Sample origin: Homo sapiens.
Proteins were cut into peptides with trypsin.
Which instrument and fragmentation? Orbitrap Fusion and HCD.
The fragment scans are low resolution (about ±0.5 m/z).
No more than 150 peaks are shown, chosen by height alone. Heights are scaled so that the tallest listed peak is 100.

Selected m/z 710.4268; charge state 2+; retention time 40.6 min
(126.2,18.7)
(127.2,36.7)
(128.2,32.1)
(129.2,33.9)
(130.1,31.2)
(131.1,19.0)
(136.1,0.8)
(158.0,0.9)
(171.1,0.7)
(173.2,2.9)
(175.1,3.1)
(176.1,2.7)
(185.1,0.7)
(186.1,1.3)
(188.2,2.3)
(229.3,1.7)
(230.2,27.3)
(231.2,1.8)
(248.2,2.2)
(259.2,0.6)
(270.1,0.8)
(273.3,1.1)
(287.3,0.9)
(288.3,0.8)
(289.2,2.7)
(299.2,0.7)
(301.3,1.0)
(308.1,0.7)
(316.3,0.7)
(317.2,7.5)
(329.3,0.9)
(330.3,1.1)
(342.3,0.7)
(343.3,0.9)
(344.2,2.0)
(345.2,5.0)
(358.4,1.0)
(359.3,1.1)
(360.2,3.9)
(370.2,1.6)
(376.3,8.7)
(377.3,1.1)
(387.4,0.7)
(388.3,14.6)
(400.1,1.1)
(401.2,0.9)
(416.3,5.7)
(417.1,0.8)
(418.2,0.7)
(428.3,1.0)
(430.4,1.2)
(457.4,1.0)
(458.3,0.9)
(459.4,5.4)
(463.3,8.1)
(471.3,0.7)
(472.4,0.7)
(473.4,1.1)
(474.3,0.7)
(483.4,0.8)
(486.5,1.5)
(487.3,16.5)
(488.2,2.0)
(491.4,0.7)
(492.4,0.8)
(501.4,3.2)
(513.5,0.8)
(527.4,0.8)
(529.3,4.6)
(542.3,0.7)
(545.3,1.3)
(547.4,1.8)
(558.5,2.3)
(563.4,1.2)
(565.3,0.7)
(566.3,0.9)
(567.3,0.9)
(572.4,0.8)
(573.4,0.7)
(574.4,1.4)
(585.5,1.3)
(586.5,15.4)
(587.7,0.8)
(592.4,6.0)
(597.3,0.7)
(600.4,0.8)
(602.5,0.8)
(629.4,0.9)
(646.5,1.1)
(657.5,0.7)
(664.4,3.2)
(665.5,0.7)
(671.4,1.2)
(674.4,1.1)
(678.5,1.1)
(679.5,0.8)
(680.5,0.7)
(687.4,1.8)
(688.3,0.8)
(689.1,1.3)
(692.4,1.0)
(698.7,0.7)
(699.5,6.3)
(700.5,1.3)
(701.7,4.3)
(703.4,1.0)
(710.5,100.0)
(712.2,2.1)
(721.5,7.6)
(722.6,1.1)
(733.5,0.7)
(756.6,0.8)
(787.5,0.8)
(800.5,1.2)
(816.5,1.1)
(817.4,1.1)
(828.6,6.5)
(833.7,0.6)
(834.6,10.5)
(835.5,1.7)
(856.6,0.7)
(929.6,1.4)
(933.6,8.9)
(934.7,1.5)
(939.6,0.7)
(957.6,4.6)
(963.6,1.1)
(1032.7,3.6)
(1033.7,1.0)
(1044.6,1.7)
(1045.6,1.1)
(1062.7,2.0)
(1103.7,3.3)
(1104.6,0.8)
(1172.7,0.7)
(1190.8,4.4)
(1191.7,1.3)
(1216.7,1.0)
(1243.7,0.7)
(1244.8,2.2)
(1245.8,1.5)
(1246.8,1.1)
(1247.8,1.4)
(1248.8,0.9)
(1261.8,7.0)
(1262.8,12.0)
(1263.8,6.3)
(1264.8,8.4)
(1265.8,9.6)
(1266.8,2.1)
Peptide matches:
1. [+229.1629]-SAVVLEESK[+229.1629]	99%
Monoisotopic mass: 1418.8386 Da
Share of listed intensity explained: 26%
Bonds covered: 8 of 8
Protein match: Chromodomain Y-like protein 2 (CDYL2, Q8N8U2)
Location: 452-460
Cleavage: one end was not made by the enzyme
Order taken from the database: none
Fragment ions: 289.2 is a1, 317.2 is b1, 358.4 is y1-H2O, 360.2 is a2, 370.2 is b2-H2O, 376.3 is y1, 377.3 is y1 M+1, 388.3 is b2, 459.4 is a3, 463.3 is y2, 487.3 is b3, 488.2 is b3 M+1, 558.5 is a4, 574.4 is y3-H2O, 586.5 is b4, 592.4 is y3, 699.5 is b5, 700.5 is b5 M+1, 701.7 is precursor-H2O(2+), 703.4 is y4-H2O, 721.5 is y4, 722.6 is y4 M+1, 816.5 is y5-H2O, 828.6 is b6, 834.6 is y5, 835.5 is y5 M+1, 933.6 is y6, 934.7 is y6 M+1, 939.6 is b7-H2O, 957.6 is b7, 1032.7 is y7, 1033.7 is y7 M+1, 1044.6 is b8, 1045.6 is b8 M+1, 1103.7 is y8, 1104.6 is y8 M+1